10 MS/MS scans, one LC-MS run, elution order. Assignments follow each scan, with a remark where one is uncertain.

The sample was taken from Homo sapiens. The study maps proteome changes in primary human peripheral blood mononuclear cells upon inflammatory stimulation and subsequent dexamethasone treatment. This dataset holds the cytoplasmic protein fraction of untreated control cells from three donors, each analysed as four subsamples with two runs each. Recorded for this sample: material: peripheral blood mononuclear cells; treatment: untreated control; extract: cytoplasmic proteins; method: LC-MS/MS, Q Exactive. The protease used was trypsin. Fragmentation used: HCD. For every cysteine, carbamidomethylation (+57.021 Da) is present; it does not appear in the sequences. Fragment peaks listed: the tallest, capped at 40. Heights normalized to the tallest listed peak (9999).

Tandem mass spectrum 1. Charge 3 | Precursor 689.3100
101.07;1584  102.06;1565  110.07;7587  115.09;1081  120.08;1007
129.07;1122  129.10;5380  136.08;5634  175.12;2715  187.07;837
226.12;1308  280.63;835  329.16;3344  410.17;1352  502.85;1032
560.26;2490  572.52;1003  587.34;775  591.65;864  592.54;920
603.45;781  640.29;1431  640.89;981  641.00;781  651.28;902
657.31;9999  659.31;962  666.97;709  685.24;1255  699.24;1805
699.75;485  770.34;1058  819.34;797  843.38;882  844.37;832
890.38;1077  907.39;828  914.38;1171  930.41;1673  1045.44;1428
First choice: QQHEGAQGALDSGEPPQCR selected as M+1 90%
Share of listed intensity explained: 61%; From protein: Lymphocyte-specific protein 1 (LSP1, P33241)
Peak assignments:
a(1): 101.07
immonium E: 102.06
immonium H: 110.07
int. GA: 129.07
y(1): 175.12
int. EG: 187.07
int. PQ: 226.12
y(4)++: 280.63
y(5)++: 329.16
b(8)-NH3++: 410.17
y(4): 560.26
b(13)++: 640.29
b(6): 651.28
y(5): 657.31
b(8)-NH3: 819.34
y(7): 843.38
b(9)-NH3: 890.38
b(9): 907.39
y(8): 930.41
y(9): 1045.44

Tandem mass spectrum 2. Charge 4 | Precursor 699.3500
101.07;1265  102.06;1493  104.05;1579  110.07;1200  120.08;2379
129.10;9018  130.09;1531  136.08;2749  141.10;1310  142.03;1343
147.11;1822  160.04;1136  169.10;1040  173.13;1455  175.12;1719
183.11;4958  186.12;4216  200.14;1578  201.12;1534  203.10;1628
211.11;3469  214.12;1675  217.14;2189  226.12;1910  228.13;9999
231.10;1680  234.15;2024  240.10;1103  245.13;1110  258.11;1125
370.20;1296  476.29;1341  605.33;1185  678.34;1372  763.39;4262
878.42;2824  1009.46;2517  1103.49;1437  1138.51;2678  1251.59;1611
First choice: LNVTEQ(deam)EKIDKLMIEMDGTENKSK 75%; or LNVTEQEKIDKLMIEMDGTENKSK selected as M+1 15%
The extra dalton could be deamidation or an isotope peak.
From protein: Alpha-enolase (ENO1, P06733)
Peak assignments under the best match:
immonium E: 102.06
immonium M: 104.05
y(1)-H2O: 129.10
y(1)-NH3: 130.09
y(1): 147.11
int. VT-CO: 173.13
int. VT-H2O: 183.11
int. NV-CO: 186.12
a(2): 200.14
int. VT: 201.12
int. TE-CO: 203.10
b(2)-NH3: 211.11
int. NV: 214.12
int. LM-CO: 217.14
b(2): 228.13
int. TE: 231.10
y(2): 234.15
int. LM: 245.13
y(5): 605.33
y(7): 763.39
y(8): 878.42
y(9): 1009.46
y(10): 1138.51
y(11): 1251.59

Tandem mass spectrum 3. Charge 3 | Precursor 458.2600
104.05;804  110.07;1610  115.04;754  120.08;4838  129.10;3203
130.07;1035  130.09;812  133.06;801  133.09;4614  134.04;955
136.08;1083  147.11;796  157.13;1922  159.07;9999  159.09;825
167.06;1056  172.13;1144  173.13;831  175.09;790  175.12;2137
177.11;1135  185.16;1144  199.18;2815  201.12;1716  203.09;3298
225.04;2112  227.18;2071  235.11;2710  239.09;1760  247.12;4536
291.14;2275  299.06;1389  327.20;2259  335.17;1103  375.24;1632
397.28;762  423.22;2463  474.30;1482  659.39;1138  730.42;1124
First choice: ILVN(deam)MAAGQVSIR 98%
Share of listed intensity explained: 17%; From protein: 3-oxoacyl-[acyl-carrier-protein] synthase, mitochondrial (OXSM, Q9NWU1)
Peak assignments:
immonium M: 104.05
y(1): 175.12
a(2): 199.18
b(2): 227.18
y(3): 375.24
y(4): 474.30
y(6): 659.39
y(7): 730.42

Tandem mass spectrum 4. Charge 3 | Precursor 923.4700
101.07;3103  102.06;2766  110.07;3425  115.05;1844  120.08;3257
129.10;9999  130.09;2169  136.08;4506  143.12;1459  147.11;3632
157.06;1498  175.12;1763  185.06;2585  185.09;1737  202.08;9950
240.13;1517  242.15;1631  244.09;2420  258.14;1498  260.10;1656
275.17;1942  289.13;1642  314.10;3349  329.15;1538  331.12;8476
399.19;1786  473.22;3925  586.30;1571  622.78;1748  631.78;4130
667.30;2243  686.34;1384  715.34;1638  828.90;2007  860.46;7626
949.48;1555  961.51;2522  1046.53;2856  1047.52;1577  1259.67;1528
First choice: SNELGDVGVHCVLQGLQTPSCKIQK selected as M+1 90%
Share of listed intensity explained: 69%; From protein: Ribonuclease inhibitor (RNH1, P13489)
Peak assignments:
immonium Q: 101.07
immonium E: 102.06
immonium H: 110.07
y(1)-H2O: 129.10
y(1)-NH3: 130.09
y(1): 147.11
b(2)-NH3: 185.06
int. PS: 185.09
b(2): 202.08
int. LQ: 242.15
int. NE: 244.09
y(2)-NH3: 258.14
int. CV: 260.10
y(2): 275.17
int. CK: 289.13
b(3)-NH3: 314.10
int. GDVG: 329.15
b(3): 331.12
int. PSCK: 473.22
int. PSCKI: 586.30
y(7): 860.46
y(8): 961.51
y(11): 1259.67

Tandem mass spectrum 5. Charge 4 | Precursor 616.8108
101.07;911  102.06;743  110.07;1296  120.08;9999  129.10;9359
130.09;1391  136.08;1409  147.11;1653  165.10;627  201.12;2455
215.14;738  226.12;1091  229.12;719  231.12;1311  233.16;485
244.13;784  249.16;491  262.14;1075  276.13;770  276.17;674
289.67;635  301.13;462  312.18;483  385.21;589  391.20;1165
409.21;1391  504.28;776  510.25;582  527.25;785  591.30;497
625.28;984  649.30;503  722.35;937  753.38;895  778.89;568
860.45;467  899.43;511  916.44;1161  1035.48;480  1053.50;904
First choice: FKDIFQEIFDKHYKTDFDK 99%
Share of listed intensity explained: 84%; From protein: Isocitrate dehydrogenase [NADP], mitochondrial (IDH2, P48735)
Peak assignments:
immonium Q: 101.07
immonium E: 102.06
immonium H: 110.07
immonium F: 120.08
y(1)-H2O: 129.10
y(1)-NH3: 130.09
immonium Y: 136.08
y(1): 147.11
int. DI-CO: 201.12
int. DI: 229.12
y(2)-H2O: 244.13
y(2): 262.14
int. FQ: 276.13
b(2): 276.17
int. HY: 301.13
b(3): 391.20
y(3): 409.21
b(4): 504.28
y(8)++: 527.25
y(9)++: 591.30
y(5): 625.28
y(11)++: 722.35
y(6): 753.38
y(12)++: 778.89
y(7): 916.44
y(8)-H2O: 1035.48
y(8): 1053.50

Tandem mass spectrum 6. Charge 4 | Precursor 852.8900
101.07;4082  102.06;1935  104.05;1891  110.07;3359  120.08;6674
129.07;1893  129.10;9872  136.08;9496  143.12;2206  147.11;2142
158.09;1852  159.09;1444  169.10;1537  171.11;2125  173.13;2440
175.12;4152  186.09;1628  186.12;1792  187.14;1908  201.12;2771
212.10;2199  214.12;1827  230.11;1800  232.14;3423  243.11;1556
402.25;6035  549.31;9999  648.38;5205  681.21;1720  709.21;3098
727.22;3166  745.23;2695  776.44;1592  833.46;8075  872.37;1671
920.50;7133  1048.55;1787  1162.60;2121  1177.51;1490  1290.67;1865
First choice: LGTDKCDNSSMSLQMGYTQGANQSGQVFGLGR selected as M+1 75%; or LGTDKCDN(deam)SSMSLQMGYTQGANQSGQVFGLGR 5%; or something else 20%
Peak assignments under the best match:
immonium Q: 101.07
immonium M: 104.05
immonium F: 120.08
int. GA: 129.07
immonium Y: 136.08
a(2): 143.12
y(1)-NH3: 158.09
b(2): 171.11
int. SL-CO: 173.13
y(1): 175.12
int. QG: 186.09
int. SL: 201.12
int. TQ-H2O: 212.10
int. TQ: 230.11
y(2): 232.14
int. NQ: 243.11
y(4): 402.25
y(5): 549.31
y(6): 648.38
y(7): 776.44
y(8): 833.46
y(9): 920.50
y(10): 1048.55
y(11): 1162.60
y(13): 1290.67

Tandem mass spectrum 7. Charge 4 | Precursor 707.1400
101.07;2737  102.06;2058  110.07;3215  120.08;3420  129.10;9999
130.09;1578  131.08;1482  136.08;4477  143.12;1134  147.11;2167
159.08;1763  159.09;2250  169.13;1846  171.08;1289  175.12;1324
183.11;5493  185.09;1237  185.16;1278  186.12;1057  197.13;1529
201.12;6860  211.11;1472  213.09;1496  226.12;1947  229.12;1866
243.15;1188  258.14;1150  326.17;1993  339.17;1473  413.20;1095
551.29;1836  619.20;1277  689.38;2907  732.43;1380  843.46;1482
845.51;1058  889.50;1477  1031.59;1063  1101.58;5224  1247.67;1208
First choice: EVQTNDLKEVVNKLIPDSIGKDIEK selected as M+1 60%; or something else 40%
Peak assignments:
immonium Q: 101.07
a(1): 102.06
y(1)-H2O: 129.10
y(1)-NH3: 130.09
y(1): 147.11
a(2): 201.12
b(2)-H2O: 211.11
b(2): 229.12
y(2)-H2O: 258.14
int. IPD: 326.17
b(3)-H2O: 339.17
int. IPDS: 413.20
y(10)++: 551.29
y(6): 689.38
y(8): 889.50
y(10): 1101.58

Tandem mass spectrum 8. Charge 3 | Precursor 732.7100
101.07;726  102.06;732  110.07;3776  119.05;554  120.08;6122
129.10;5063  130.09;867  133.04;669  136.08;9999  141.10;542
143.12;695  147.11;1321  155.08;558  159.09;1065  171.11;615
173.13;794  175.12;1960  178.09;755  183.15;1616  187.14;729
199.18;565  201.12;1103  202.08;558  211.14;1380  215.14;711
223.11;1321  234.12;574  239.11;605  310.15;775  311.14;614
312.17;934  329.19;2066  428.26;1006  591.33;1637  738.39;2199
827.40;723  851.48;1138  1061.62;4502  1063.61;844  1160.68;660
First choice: YSN(deam)FDVATHVPLIFYVPGR 85%; or something else 15%
Share of listed intensity explained: 70%; From protein: Iduronate 2-sulfatase (IDS, P22304)
Peak assignments:
immonium H: 110.07
immonium F: 120.08
immonium Y: 136.08
int. VA-CO: 143.12
int. PG: 155.08
int. VA: 171.11
y(1): 175.12
int. PL-CO: 183.15
int. PL: 211.14
a(2): 223.11
int. TH: 239.11
int. ATH: 310.15
int. FY: 311.14
y(3)-NH3: 312.17
y(3): 329.19
y(4): 428.26
y(5): 591.33
y(6): 738.39
y(7): 851.48
y(9): 1061.62
y(10): 1160.68

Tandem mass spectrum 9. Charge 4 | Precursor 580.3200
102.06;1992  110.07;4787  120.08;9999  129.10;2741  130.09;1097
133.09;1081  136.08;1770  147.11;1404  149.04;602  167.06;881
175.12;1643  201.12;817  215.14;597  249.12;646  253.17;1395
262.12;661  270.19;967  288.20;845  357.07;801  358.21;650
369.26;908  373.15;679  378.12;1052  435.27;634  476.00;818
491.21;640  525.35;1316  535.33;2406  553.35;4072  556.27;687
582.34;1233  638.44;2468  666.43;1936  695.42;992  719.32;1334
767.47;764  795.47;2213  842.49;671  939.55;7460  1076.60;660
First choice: IRVPSIEFNANHPFLFFIR selected as M+1 80%; or IRVPSIEFNAN(deam)HPFLFFIR 5%; or something else 15%
The extra dalton could be deamidation or an isotope peak.
From protein: Serpin B10 (SERPINB10, P48595)
Peak assignments under the best match:
immonium E: 102.06
immonium H: 110.07
immonium F: 120.08
y(1): 175.12
int. SI: 201.12
b(2)-NH3: 253.17
int. FN: 262.12
b(2): 270.19
y(2): 288.20
int. PFL: 358.21
b(3): 369.26
y(3): 435.27
a(5): 525.35
b(5)-H2O: 535.33
b(5): 553.35
y(4): 582.34
a(6): 638.44
b(6): 666.43
y(5): 695.42
a(7): 767.47
b(7): 795.47
y(6): 842.49
y(7): 939.55
y(8): 1076.60

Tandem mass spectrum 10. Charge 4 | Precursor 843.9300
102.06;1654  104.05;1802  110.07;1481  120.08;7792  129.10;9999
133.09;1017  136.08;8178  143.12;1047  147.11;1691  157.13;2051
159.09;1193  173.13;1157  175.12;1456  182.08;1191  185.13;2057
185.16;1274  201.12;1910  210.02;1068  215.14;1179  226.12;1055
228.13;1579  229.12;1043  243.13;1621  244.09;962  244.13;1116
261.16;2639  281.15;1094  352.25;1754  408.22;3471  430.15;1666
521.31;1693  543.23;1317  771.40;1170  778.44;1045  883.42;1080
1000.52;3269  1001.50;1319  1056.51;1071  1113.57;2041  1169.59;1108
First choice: KPPTFGDASVIALELLNSGYEFDEGSIIFNK selected as M+1 30%; or KPPTFGDASVIALELLN(deam)SGYEFDEGSIIFNK 30%; or something else 40%
The extra dalton could be deamidation or an isotope peak.
Peak assignments under the best match:
immonium E: 102.06
immonium F: 120.08
y(1)-H2O: 129.10
immonium Y: 136.08
y(1): 147.11
int. IA-CO: 157.13
int. SI-CO: 173.13
int. IA: 185.13
int. SI: 201.12
int. LE-CO: 215.14
int. LN: 228.13
int. LE: 243.13
int. GDA: 244.09
y(2)-NH3: 244.13
y(2): 261.16
y(3): 408.22
y(4): 521.31
y(7): 778.44
b(9)-H2O: 883.42
b(10): 1000.52
y(10): 1169.59